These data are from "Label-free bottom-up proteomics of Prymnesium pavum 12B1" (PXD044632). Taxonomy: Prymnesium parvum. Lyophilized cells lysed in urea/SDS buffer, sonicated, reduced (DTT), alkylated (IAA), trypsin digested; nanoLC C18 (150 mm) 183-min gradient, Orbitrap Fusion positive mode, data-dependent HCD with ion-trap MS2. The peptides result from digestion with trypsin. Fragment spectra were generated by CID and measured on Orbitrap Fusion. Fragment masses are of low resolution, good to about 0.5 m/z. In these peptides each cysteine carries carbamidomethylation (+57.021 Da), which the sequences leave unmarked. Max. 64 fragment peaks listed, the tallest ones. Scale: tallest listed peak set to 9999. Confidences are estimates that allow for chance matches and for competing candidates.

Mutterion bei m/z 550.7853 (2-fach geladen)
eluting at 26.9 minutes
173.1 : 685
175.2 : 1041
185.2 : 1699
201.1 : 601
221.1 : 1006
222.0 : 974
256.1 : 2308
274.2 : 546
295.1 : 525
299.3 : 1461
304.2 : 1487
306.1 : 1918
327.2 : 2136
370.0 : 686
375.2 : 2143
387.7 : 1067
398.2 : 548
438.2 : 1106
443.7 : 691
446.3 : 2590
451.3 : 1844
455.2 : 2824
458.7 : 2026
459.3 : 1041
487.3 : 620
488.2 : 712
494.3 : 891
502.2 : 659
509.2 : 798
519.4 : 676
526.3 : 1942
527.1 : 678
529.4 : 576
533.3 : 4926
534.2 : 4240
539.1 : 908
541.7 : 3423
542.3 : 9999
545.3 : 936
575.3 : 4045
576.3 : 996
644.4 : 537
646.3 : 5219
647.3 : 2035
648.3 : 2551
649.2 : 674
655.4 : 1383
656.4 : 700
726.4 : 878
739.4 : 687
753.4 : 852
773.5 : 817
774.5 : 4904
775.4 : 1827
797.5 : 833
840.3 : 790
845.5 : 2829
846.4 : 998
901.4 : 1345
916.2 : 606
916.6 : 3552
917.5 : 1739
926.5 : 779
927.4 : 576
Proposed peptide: LAAAQAEAAER - 99%
PTMs: none | Chemical formula: C45H77N15O17 | Mass error: -5.6 ppm | Bonds covered: 10 of 10 | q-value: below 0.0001 | Neutral mass: 1099.556 Da | Order not fixed by the main ion series: none
Peak labels: y1+ = 175.2 | b2+ = 185.2 | b3+ = 256.1 | a4+ = 299.3 | y2+ = 304.2 | b4+ = 327.2 | y3+ = 375.2 | y7++ = 387.7 | b5-NH3+ = 438.2 | y4+ = 446.3 | b5+ = 455.2 | y9++ = 458.7 | y10++ = 494.3 | b6-NH3+ = 509.2 | b6+ = 526.3 | b6+ iso1 = 527.1 | p-H2O++ = 541.7 | y5+ = 575.3 | y5+ iso1 = 576.3 | y6+ = 646.3 | y6+ iso1 = 647.3 | b7+ = 655.4 | b7+ iso1 = 656.4 | b8+ = 726.4 | y7+ = 774.5 | y7+ iso1 = 775.4 | b9+ = 797.5 | y8+ = 845.5 | y8+ iso1 = 846.4 | y9+ = 916.6 | y9+ iso1 = 917.5 | b10+ = 926.5 | b10+ iso1 = 927.4